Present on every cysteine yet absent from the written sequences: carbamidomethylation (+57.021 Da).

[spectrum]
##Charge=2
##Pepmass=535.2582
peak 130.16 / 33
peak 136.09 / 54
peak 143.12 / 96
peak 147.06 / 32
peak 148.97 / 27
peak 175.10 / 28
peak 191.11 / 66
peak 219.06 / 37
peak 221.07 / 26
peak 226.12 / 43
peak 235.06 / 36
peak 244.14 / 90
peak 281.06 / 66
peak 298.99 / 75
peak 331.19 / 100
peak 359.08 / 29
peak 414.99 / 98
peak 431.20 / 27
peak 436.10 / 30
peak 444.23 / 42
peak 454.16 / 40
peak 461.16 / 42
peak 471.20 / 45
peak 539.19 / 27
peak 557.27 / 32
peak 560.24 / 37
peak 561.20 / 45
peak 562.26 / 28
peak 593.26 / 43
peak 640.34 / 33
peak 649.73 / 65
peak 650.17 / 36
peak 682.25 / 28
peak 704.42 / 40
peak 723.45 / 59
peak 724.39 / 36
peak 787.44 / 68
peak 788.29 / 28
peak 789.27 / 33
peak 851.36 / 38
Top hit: SMM(+15.99)M(+15.99)LLSPK
Probability: 98%
Close rivals: none
PTMs: oxidation on M3 and oxidation on M4; Molecular formula: C44H80N10O14S3; Explained intensity: 28%; Backbone bonds with an ion: 7 of 8; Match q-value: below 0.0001; Organism: Trichodesmium erythraeum; Observed mass: 1068.502 Da; Order not shown by the fragments: S1-M2
Fragment assignments: y1 at 147.06, y2 at 244.14, y3 at 331.19, y4 at 444.23, y5 at 557.27, y6 at 704.42, y7 at 851.36, b2 at 219.06, y2-H2O at 226.12, a2 at 191.11

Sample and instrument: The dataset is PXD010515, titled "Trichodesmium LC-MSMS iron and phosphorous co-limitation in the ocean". The sample material stems from Trichodesmium erythraeum IMS101. enzyme=trypsin. Measured on Orbitrap Fusion. Fragments were measured at unit resolution, so match them within 0.5 m/z.